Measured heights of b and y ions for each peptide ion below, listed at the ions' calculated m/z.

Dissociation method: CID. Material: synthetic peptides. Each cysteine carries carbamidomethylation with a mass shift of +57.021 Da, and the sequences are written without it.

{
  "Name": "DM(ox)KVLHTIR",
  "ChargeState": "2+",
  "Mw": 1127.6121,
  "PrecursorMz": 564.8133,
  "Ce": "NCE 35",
  "data": [[175.1190,3,"y1"],[263.0696,9,"b2"],[288.2030,3,"y2"],[302.1622,1,"b5²⁺"],[320.2005,1,"y5²⁺"],[369.7347,1,"y6²⁺"],[370.6916,1,"b6²⁺"],[389.2507,14,"y3"],[391.1646,8,"b3"],[421.2155,1,"b7²⁺"],[433.7822,21,"y7²⁺"],[490.2330,18,"b4"],[507.2999,100,"y8²⁺"],[526.3096,32,"y4"],[603.3171,10,"b5"],[639.3937,56,"y5"],[738.4621,36,"y6"],[740.3760,7,"b6"],[841.4236,2,"b7"],[866.5571,16,"y7"],[954.5077,7,"b8"],[1013.5925,1,"y8"]]
}

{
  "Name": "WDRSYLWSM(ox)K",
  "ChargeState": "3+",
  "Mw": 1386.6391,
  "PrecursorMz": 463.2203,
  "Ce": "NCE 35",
  "data": [[147.1128,1,"y1"],[147.5777,1,"y2²⁺"],[191.0938,1,"y3²⁺"],[229.6110,1,"b3²⁺"],[273.1270,1,"b4²⁺"],[284.1334,24,"y4²⁺"],[294.1482,2,"y2"],[302.1135,1,"b2"],[340.6754,33,"y5²⁺"],[354.6586,8,"b5²⁺"],[381.1802,52,"y3"],[411.2007,41,"b6²⁺"],[422.2071,2,"y6²⁺"],[458.2146,1,"b3"],[465.7231,1,"y7²⁺"],[504.2403,13,"b7²⁺"],[543.7737,6,"y8²⁺"],[545.2466,3,"b4"],[547.7563,1,"b8²⁺"],[567.2595,100,"y4"],[601.2872,24,"y9²⁺"],[621.2740,15,"b9²⁺"],[680.3436,13,"y5"],[708.3100,17,"b5"],[821.3940,17,"b6"],[843.4069,1,"y6"],[930.4390,1,"y7"],[1007.4734,1,"b7"],[1094.5054,1,"b8"]]
}

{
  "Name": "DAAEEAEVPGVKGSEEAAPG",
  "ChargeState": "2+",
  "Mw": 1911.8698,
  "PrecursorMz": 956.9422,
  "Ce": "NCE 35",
  "data": [[315.1663,1,"y4"],[387.1510,1,"b4"],[444.2089,1,"y5"],[501.2485,1,"y11²⁺"],[516.1936,1,"b5"],[573.2515,1,"y6"],[587.2308,1,"b6"],[599.3091,1,"y13²⁺"],[627.3041,1,"b13²⁺"],[660.2835,1,"y7"],[699.3490,1,"y15²⁺"],[716.2733,5,"b7"],[717.3050,1,"y8"],[735.3414,1,"b15²⁺"],[763.8703,1,"y16²⁺"],[799.8627,1,"b16²⁺"],[815.3417,22,"b8"],[828.3916,1,"y17²⁺"],[835.3812,9,"b17²⁺"],[845.4000,5,"y9"],[870.8998,100,"b18²⁺"],[899.4287,5,"y19²⁺"],[912.3945,2,"b9"],[919.4261,6,"b19²⁺"],[944.4683,1,"y10"],[969.4160,1,"b10"],[1001.4898,1,"y11"],[1068.4844,4,"b11"],[1098.5426,30,"y12"],[1196.5793,1,"b12"],[1197.6110,3,"y13"],[1253.6008,1,"b13"],[1326.6536,1,"y14"],[1340.6328,1,"b14"],[1397.6907,1,"y15"],[1469.6754,1,"b15"],[1526.7333,1,"y16"],[1598.7180,1,"b16"],[1655.7759,1,"y17"],[1669.7551,3,"b17"],[1726.8130,1,"y18"],[1740.7922,24,"b18"]]
}

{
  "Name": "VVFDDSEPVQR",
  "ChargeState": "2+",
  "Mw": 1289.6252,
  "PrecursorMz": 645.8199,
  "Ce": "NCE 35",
  "data": [[199.1441,8,"b2"],[303.1775,5,"y2"],[346.2125,5,"b3"],[358.1903,1,"y6²⁺"],[402.2459,1,"y3"],[415.7038,1,"y7²⁺"],[461.2395,6,"b4"],[473.2173,1,"y8²⁺"],[499.2987,100,"y4"],[546.7515,91,"y9²⁺"],[576.2664,15,"b5"],[596.2856,5,"y10²⁺"],[628.3413,16,"y5"],[663.2985,4,"b6"],[715.3734,22,"y6"],[792.3410,43,"b7"],[830.4003,18,"y7"],[889.3938,1,"b8"],[945.4272,24,"y8"],[988.4622,4,"b9"],[1092.4956,62,"y9"],[1116.5208,10,"b10"],[1191.5641,1,"y10"]]
}

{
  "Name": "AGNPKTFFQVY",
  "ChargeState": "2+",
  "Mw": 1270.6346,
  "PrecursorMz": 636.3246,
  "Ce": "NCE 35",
  "data": [[182.0812,1,"y1"],[243.1088,3,"b3"],[281.1496,7,"y2"],[285.1557,1,"b6²⁺"],[340.1616,1,"b4"],[358.6899,1,"b7²⁺"],[409.2082,1,"y3"],[432.2242,1,"b8²⁺"],[468.2565,2,"b5"],[496.2534,39,"b9²⁺"],[515.2739,1,"y8²⁺"],[545.7877,100,"b10²⁺"],[556.2766,3,"y4"],[569.3042,2,"b6"],[572.2953,1,"y9²⁺"],[703.3450,1,"y5"],[716.3726,3,"b7"],[804.3926,1,"y6"],[863.4410,5,"b8"],[932.4876,1,"y7"],[991.4996,32,"b9"],[1029.5404,2,"y8"],[1090.5680,5,"b10"],[1143.5834,1,"y9"]]
}

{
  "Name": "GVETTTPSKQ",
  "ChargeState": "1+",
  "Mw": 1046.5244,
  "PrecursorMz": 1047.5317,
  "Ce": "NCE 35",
  "data": [[362.2034,2,"y3"],[387.1874,3,"b4"],[459.2562,100,"y4"],[488.2351,1,"b5"],[560.3038,17,"y5"],[589.2828,12,"b6"],[661.3515,8,"y6"],[686.3356,1,"b7"],[762.3992,31,"y7"],[773.3676,4,"b8"],[891.4418,17,"y8"],[901.4625,17,"b9"],[990.5102,1,"y9"]]
}

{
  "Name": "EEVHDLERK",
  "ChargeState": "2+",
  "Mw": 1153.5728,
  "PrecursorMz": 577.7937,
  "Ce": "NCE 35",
  "data": [[248.1135,1,"b4²⁺"],[259.0925,3,"b2"],[303.2139,10,"y2"],[358.1609,1,"b3"],[362.1690,1,"b6²⁺"],[399.2169,14,"y6²⁺"],[426.6903,2,"b7²⁺"],[432.2565,2,"y3"],[448.7511,37,"y7²⁺"],[495.2198,23,"b4"],[504.7409,35,"b8²⁺"],[513.2723,9,"y8²⁺"],[545.3406,100,"y4"],[610.2467,16,"b5"],[660.3675,56,"y5"],[723.3308,2,"b6"],[797.4265,6,"y6"],[852.3734,7,"b7"],[896.4948,1,"y7"],[1008.4745,3,"b8"],[1025.5375,2,"y8"]]
}

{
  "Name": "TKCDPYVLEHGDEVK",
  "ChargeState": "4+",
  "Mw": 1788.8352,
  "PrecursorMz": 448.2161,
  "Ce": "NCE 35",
  "data": [[147.1128,2,"y1"],[195.5939,1,"b3²⁺"],[230.1499,3,"b2"],[246.1812,8,"y2"],[253.1074,20,"b4²⁺"],[271.7961,1,"y7³⁺"],[274.1397,2,"y5²⁺"],[301.6338,5,"b5²⁺"],[309.4908,2,"y8³⁺"],[342.5136,11,"y9³⁺"],[342.6692,11,"y6²⁺"],[375.2238,4,"y3"],[383.1654,28,"b6²⁺"],[390.1806,7,"b3"],[396.8680,3,"y10³⁺"],[407.1905,4,"y7²⁺"],[415.1974,3,"b10³⁺"],[429.2190,100,"y11³⁺"],[432.6996,21,"b7²⁺"],[434.2045,9,"b11³⁺"],[463.7325,44,"y8²⁺"],[467.5612,1,"y12³⁺"],[472.5468,3,"b12³⁺"],[489.2417,3,"b8²⁺"],[490.2508,2,"y4"],[505.2075,21,"b4"],[513.2667,99,"y9²⁺"],[515.5610,11,"b13³⁺"],[520.9048,6,"y13³⁺"],[547.2722,5,"y5"],[548.5839,2,"b14³⁺"],[553.7630,7,"b9²⁺"],[563.6031,2,"y14³⁺"],[594.7984,13,"y10²⁺"],[602.2603,4,"b5"],[622.2924,3,"b10²⁺"],[643.3248,44,"y11²⁺"],[684.3311,3,"y6"],[708.3167,2,"b12²⁺"],[765.3236,5,"b6"],[772.8380,1,"b13²⁺"],[813.3737,1,"y7"],[864.3920,1,"b7"],[926.4578,1,"y8"]]
}

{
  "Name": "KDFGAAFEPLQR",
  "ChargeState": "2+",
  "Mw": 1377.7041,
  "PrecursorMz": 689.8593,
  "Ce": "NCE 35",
  "data": [[244.1292,13,"b2"],[303.1775,2,"y2"],[369.1845,1,"b7²⁺"],[391.1976,15,"b3"],[395.2163,1,"y6²⁺"],[416.2616,2,"y3"],[448.2191,4,"b4"],[466.2534,2,"y8²⁺"],[482.2322,1,"b9²⁺"],[513.3143,100,"y4"],[519.2562,20,"b5"],[568.2984,3,"y10²⁺"],[590.2933,26,"b6"],[602.8035,1,"b11²⁺"],[642.3569,43,"y5"],[737.3617,19,"b7"],[789.4254,86,"y6"],[860.4625,81,"y7"],[866.4043,41,"b8"],[931.4996,27,"y8"],[963.4570,1,"b9"],[988.5211,39,"y9"],[1076.5411,4,"b10"],[1135.5895,48,"y10"],[1204.5997,8,"b11"],[1250.6165,46,"y11"]]
}

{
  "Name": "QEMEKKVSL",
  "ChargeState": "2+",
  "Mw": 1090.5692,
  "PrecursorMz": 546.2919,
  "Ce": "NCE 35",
  "data": [[219.1339,25,"y2"],[258.1085,7,"b2"],[318.2024,7,"y3"],[323.6469,2,"b5²⁺"],[352.2211,3,"y6²⁺"],[387.6944,7,"b6²⁺"],[389.1489,7,"b3"],[417.7413,12,"y7²⁺"],[437.2286,28,"b7²⁺"],[446.2973,29,"y4"],[480.7446,100,"b8²⁺"],[482.2626,21,"y8²⁺"],[518.1915,35,"b4"],[574.3923,23,"y5"],[646.2865,2,"b5"],[703.4349,8,"y6"],[774.3815,6,"b6"],[834.4753,28,"y7"],[873.4499,12,"b7"],[960.4819,3,"b8"],[963.5179,4,"y8"]]
}